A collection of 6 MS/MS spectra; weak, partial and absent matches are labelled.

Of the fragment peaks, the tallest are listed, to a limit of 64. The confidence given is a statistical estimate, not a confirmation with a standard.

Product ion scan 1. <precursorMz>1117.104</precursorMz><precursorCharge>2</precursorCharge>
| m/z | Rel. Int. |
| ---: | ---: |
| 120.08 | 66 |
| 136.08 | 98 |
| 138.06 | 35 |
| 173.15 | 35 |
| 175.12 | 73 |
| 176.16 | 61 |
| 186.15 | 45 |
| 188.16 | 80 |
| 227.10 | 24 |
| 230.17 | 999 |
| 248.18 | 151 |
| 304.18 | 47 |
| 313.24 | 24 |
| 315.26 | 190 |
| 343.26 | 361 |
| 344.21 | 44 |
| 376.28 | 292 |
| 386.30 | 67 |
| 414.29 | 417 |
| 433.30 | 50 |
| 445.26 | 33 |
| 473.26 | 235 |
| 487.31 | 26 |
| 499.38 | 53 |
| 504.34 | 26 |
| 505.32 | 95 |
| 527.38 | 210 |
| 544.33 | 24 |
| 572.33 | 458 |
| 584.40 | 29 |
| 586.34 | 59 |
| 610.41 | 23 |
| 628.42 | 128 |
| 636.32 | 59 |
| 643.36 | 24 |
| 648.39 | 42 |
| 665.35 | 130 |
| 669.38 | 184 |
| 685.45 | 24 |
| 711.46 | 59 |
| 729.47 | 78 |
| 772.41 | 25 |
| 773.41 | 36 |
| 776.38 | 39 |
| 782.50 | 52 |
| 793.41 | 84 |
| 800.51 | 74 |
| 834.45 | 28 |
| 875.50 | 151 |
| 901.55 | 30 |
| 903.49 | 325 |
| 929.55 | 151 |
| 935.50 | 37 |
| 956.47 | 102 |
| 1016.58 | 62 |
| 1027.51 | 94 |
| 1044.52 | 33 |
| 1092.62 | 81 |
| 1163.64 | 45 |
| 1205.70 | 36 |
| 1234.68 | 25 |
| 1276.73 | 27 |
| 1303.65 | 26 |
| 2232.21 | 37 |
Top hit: [TMT6plex]-LALTTAEYLAYQC[Carbamidomethyl]EK[TMT6plex] picked at isotope +1 [0.99]
Modified residues: a TMT 6/10/11-plex tag on the N-terminus, carbamidomethylation on C13 and a TMT 6/10/11-plex tag on K15; Matched intensity: 60%; Residues the ladder does not order: none
Fragment matches:
376.28  y1
505.32  y2
665.35  y3
793.41  y4
956.47  y5
1027.51  y6
1303.65  y8
343.26  b1
414.29  b2
527.38  b3
628.42  b4
729.47  b5
800.51  b6
929.55  b7
1092.62  b8
1205.70  b9
1276.73  b10
487.31  y2-H2O
776.38  y4-NH3
610.41  b4-H2O
711.46  b5-H2O
782.50  b6-H2O
315.26  a1
386.30  a2
499.38  a3
901.55  a7
2232.21  prec
136.08  immonium Y
230.17  intact tag

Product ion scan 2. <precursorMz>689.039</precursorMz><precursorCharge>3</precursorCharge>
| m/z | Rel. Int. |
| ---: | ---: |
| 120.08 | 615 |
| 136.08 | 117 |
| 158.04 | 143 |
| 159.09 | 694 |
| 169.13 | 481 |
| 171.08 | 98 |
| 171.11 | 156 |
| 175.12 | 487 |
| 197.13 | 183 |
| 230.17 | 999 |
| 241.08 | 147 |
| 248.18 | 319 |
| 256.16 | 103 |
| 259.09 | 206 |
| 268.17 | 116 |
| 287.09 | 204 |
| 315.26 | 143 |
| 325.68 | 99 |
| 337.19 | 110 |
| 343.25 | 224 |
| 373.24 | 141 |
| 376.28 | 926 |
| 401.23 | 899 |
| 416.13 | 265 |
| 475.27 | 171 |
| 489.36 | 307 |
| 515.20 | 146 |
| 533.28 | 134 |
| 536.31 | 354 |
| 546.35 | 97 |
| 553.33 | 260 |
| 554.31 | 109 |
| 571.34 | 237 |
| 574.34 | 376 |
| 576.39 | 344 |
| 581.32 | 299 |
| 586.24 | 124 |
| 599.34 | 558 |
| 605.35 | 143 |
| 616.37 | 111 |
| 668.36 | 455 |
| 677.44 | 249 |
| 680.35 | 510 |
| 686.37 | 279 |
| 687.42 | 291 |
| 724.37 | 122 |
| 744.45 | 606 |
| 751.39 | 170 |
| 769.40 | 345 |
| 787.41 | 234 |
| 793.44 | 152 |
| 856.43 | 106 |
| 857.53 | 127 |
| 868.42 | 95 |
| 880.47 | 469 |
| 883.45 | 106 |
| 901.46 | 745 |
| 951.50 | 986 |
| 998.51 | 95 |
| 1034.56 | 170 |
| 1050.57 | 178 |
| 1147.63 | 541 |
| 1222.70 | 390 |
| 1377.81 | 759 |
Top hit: [TMT6plex]-GNPTSTNPIASIFAWTR picked at isotope +3 [0.99]
Modified residues: a TMT 6/10/11-plex tag on the N-terminus; Matched intensity: 48%; Residues the ladder does not order: G1-N2, P3-T4, A14-T16
Fragment matches:
175.12  y1
533.28  y4
680.35  y5
793.44  y6
880.47  y7
951.50  y8
581.32  y10 2+
401.23  b2
599.34  b4
686.37  b5
787.41  b6
901.46  b7
998.51  b8
668.36  b5-H2O
769.40  b6-H2O
883.45  b7-H2O
373.24  a2
571.34  a4
120.08  immonium F
159.09  immonium W
230.17  intact tag

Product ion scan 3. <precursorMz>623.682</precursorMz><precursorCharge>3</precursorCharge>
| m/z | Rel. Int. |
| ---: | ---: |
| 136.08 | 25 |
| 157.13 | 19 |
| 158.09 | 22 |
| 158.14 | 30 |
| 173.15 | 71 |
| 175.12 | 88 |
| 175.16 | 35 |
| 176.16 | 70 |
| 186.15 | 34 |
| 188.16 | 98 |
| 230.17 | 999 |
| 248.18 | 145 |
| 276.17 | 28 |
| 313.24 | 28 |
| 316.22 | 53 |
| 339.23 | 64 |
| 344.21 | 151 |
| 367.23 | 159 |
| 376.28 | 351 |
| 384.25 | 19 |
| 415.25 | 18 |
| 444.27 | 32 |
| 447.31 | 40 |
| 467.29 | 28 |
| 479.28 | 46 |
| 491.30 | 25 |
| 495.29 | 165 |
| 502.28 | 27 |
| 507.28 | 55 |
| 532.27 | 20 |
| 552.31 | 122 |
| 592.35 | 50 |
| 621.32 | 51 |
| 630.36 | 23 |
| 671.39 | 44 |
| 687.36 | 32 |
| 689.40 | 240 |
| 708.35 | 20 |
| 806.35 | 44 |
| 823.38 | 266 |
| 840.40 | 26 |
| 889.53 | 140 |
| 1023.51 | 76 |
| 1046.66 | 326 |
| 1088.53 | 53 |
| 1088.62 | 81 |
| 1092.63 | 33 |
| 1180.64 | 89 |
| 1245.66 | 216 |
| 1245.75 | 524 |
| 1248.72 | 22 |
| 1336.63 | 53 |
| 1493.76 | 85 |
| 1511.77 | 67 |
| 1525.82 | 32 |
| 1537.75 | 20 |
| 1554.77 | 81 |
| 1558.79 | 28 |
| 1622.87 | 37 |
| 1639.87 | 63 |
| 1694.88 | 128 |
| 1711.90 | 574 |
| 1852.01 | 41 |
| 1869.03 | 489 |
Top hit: no peptide assigned

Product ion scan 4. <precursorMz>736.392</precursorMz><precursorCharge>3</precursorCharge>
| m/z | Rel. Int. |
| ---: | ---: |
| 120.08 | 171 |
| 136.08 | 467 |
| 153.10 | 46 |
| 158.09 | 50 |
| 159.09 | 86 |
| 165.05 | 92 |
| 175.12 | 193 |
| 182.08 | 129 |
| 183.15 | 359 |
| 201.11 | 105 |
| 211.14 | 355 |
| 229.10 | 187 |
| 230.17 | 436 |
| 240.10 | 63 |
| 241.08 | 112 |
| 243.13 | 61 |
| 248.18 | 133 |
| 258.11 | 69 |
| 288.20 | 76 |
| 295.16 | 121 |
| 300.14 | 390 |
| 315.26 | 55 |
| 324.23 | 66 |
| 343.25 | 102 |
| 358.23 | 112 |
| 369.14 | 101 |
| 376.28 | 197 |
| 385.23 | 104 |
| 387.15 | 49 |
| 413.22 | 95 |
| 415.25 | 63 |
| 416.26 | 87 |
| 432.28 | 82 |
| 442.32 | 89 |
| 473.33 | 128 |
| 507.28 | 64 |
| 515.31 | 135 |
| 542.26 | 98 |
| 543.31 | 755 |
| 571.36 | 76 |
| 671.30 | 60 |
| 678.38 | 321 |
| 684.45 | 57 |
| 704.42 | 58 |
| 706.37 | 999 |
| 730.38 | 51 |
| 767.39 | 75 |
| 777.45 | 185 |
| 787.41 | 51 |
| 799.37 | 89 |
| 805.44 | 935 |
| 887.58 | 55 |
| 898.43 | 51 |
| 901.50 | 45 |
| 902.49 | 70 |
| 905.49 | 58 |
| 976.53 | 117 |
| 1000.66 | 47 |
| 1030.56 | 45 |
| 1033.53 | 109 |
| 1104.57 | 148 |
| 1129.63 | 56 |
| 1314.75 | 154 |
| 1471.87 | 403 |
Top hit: [TMT6plex]-QGQYVPMAIEEQVPIIY [0.99]
Modified residues: a TMT 6/10/11-plex tag on the N-terminus; Matched intensity: 57%; Specificity: one end was not made by the enzyme; Residues the ladder does not order: I9-I15
Fragment matches:
182.08  y1
295.16  y2
358.23  b1
415.25  b2
543.31  b3
706.37  b4
805.44  b5
902.49  b6
1033.53  b7
1104.57  b8
515.31  a3
678.38  a4
777.45  a5
730.38  prec-H2O 3+
300.14  int(PMA)
324.23  int(PII)
369.14  int(EEQ-H2O)
387.15  int(EEQ)
413.22  int(PMAI)
542.26  int(PMAIE)
671.30  int(PMAIEE)
136.08  immonium Y
230.17  intact tag

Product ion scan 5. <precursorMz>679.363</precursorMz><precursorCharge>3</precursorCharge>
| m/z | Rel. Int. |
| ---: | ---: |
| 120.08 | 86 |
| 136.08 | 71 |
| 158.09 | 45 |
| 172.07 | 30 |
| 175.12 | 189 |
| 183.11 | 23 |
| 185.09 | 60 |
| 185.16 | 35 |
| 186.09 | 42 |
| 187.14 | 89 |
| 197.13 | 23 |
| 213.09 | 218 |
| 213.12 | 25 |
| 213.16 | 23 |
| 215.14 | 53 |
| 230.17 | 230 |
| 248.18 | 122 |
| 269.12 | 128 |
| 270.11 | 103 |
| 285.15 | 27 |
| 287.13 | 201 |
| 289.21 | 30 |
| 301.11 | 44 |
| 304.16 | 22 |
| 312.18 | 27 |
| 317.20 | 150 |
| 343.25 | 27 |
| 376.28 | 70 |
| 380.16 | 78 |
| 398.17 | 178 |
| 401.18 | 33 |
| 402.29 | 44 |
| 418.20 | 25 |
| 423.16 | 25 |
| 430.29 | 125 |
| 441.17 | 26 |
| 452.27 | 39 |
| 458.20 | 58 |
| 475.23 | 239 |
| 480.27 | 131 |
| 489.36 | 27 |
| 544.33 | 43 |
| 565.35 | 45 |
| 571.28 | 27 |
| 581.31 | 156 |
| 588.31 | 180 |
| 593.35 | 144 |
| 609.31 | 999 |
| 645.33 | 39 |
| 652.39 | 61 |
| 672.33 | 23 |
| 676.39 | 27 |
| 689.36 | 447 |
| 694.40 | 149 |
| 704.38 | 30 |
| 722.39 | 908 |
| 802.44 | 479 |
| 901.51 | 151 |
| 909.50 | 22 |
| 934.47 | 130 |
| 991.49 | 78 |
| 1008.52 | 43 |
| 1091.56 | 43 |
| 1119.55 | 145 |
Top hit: [TMT6plex]-SYELPDGQLITIGNER picked at isotope +2 [0.80]; else [TMT6plex]-SYELPDGQIITIGNER picked at isotope +2 [0.20]
I/L variants: identical fragment masses.
Fragment matches for the leading candidate:
175.12  y1
304.16  y2
418.20  y3
475.23  y4
588.31  y5
689.36  y6
802.44  y7
317.20  b1
480.27  b2
609.31  b3
722.39  b4
934.47  b6
991.49  b7
1119.55  b8
158.09  y1-NH3
287.13  y2-NH3
401.18  y3-NH3
458.20  y4-NH3
571.28  y5-NH3
672.33  y6-NH3
704.38  b4-H2O
289.21  a1
452.27  a2
581.31  a3
694.40  a4
1091.56  a8
172.07  int(GN)
185.09  int(PD-CO)
186.09  int(GQ)
187.14  int(IT-CO)
197.13  int(IT-H2O)
213.09  int(PD)
215.14  int(IT)
270.11  int(PDG)
285.15  int(IGN)
301.11  int(DGQ)
398.17  int(PDGQ)
136.08  immonium Y
230.17  intact tag

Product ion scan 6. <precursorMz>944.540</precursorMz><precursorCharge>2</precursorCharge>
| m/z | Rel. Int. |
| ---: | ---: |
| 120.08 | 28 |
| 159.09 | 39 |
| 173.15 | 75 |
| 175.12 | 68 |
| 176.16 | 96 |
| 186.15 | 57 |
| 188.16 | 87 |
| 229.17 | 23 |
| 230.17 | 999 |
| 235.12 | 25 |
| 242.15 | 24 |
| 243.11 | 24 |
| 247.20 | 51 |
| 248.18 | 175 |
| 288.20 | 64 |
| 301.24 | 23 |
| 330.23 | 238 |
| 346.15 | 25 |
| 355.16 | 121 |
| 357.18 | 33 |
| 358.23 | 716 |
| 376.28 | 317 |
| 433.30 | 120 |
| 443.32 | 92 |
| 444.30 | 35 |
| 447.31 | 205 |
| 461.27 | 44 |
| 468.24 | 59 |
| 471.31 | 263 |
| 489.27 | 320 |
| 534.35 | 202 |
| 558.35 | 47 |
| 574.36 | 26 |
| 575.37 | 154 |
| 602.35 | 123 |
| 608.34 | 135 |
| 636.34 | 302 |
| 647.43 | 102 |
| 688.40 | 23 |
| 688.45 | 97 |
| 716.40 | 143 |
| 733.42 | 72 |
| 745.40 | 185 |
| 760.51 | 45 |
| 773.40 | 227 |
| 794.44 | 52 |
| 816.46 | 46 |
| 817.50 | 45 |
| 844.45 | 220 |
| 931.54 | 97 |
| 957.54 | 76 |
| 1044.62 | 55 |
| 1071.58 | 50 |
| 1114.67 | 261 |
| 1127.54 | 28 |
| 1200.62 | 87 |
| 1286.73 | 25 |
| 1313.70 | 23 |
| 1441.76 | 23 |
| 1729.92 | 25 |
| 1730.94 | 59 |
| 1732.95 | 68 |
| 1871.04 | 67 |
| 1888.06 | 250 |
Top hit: [TMT6plex]-QMFHPEQLITGK[TMT6plex] picked at isotope +1 [0.90]
Modified residues: a TMT 6/10/11-plex tag on the N-terminus and a TMT 6/10/11-plex tag on K12; Matched intensity: 56%; Residues the ladder does not order: P5-Q7
Fragment matches:
376.28  y1
433.30  y2
534.35  y3
647.43  y4
760.51  y5
1114.67  y8
358.23  b1
489.27  b2
636.34  b3
773.40  b4
1127.54  b7
330.23  a1
461.27  a2
608.34  a3
745.40  a4
355.16  int(PEQ)
468.24  int(PEQL)
120.08  immonium F
230.17  intact tag

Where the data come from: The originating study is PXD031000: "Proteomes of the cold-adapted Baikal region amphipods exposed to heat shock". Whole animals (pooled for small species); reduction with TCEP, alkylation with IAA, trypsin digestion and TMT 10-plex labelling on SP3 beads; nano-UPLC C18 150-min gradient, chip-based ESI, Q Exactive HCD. Proteins were subjected to digestion with trypsin. Tandem mass spectra were obtained on Q Exactive. These are deconvoluted peaks, so an ion of higher charge, the precursor included, can appear at its 1+ m/z.